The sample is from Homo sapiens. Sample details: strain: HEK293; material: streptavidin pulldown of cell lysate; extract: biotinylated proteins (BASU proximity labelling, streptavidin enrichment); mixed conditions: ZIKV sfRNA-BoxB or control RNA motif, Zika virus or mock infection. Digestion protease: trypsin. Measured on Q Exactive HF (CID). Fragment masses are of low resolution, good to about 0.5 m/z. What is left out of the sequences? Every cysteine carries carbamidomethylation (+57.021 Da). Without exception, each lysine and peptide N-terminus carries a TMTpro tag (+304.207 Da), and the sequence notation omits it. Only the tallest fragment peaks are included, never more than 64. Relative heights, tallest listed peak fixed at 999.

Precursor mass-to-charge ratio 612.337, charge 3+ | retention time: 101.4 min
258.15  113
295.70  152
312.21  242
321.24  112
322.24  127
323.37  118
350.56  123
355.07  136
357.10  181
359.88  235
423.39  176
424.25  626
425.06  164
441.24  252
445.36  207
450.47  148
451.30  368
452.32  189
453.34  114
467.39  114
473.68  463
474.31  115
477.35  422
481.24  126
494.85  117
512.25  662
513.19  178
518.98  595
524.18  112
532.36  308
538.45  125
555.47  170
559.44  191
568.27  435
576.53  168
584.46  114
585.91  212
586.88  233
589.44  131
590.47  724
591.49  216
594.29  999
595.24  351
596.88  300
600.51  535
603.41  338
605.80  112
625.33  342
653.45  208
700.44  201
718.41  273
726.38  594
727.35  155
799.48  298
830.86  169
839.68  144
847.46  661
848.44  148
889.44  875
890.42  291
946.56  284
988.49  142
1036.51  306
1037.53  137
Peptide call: TALQEVYTLAEHR (very high)
Calculated monoisotopic mass: 1833.9910 Da; Backbone bonds with an ion: 10 of 12; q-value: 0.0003; Protein: Importin-8 (IPO8, O15397); Measured neutral mass: 1833.989 Da; Stretches of unproven order: T1-L3
What each peak is:
258.15  113 unknown
295.70  152 unknown
312.21  242 y2
321.24  112 unknown
322.24  127 unknown
323.37  118 unknown
350.56  123 unknown
355.07  136 unknown
357.10  181 unknown
359.88  235 unknown
423.39  176 unknown
424.25  626 unknown
425.06  164 unknown
441.24  252 y3
445.36  207 y7^2
450.47  148 unknown
451.30  368 unknown
452.32  189 unknown
453.34  114 unknown
467.39  114 unknown
473.68  463 b6^2
474.31  115 unknown
477.35  422 b2 or y12^3
481.24  126 unknown
494.85  117 y8^2
512.25  662 y4
513.19  178 y4+i
518.98  595 unknown
524.18  112 unknown
532.36  308 unknown
538.45  125 unknown
555.47  170 b7^2
559.44  191 y9^2
568.27  435 unknown
576.53  168 unknown
584.46  114 unknown
585.91  212 unknown
586.88  233 unknown
589.44  131 unknown
590.47  724 b3
591.49  216 b3+i
594.29  999 unknown
595.24  351 unknown
596.88  300 b8-H2O^2
600.51  535 unknown
603.41  338 unknown
605.80  112 b8^2
625.33  342 y5
653.45  208 b9-H2O^2
700.44  201 b4-H2O
718.41  273 b4
726.38  594 y6
727.35  155 y6+i
799.48  298 unknown
830.86  169 b12^2
839.68  144 unknown
847.46  661 b5
848.44  148 b5+i
889.44  875 y7
890.42  291 y7+i
946.56  284 b6
988.49  142 y8
1036.51  306 unknown
1037.53  137 unknown